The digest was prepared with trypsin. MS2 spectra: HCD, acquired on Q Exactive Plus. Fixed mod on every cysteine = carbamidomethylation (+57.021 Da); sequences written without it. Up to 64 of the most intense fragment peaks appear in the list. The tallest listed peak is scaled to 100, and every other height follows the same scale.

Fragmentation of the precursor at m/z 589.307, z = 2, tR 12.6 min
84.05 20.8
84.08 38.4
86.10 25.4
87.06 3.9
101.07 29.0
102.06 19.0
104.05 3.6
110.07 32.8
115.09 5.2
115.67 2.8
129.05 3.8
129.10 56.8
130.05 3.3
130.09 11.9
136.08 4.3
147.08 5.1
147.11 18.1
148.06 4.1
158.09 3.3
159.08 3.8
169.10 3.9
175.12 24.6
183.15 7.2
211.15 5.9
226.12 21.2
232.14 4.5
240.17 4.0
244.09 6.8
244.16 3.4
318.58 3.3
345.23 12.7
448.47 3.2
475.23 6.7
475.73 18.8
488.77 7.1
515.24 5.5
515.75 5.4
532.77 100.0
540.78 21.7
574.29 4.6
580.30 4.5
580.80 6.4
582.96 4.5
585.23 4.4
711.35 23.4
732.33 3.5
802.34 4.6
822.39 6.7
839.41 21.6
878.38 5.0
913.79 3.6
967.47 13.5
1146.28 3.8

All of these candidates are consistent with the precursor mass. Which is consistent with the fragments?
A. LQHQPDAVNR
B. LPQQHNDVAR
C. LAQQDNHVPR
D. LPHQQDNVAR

B, LPQQHNDVAR.

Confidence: 0.99
What each peak is:
y1: 175.12
y3: 345.23
y5: 574.29
y6: 711.35
y7: 839.41
y8: 967.47
y9^2: 532.77
b2: 211.15
y1-NH3: 158.09
y7-NH3: 822.39
y8-H2O^2: 475.23
y8-NH3^2: 475.73
a2: 183.15
precursor-H2O^2: 580.30
internal PQ: 226.12
imm. Q-NH3: 84.05
imm. L/I: 86.10
imm. N: 87.06
imm. Q: 101.07
imm. H: 110.07
precursor-H2O^2+i: 580.80